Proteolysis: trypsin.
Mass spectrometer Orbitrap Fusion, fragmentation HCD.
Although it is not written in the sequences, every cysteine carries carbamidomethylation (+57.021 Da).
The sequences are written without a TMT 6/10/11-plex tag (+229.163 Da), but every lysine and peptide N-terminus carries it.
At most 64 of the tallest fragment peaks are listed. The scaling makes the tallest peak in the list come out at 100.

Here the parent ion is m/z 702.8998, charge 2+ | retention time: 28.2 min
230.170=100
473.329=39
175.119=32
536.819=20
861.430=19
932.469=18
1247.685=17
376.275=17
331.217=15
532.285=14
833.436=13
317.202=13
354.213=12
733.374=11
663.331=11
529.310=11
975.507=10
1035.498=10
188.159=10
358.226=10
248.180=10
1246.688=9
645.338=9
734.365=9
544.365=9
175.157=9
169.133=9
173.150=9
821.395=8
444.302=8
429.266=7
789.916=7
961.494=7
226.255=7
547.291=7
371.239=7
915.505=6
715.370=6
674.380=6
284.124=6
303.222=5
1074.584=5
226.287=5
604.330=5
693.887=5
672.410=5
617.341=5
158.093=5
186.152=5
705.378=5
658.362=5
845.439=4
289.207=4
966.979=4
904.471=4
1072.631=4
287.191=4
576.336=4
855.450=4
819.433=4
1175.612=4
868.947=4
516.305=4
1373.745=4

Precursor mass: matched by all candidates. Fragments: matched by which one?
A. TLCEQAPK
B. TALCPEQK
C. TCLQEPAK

Candidate A.

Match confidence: almost certain
Peak annotations: 230.170 cleaved tag, 303.222 a1, 331.217 b1, 376.275 y1, 444.302 b2, 473.329 y2, 544.365 y3, 576.336 a3, 604.330 b3, 693.887 prec-H2O²⁺, 705.378 a4, 715.370 b4-H2O, 733.374 b4, 833.436 a5, 861.430 b5, 904.471 a6, 932.469 b6, 961.494 y6, 1074.584 y7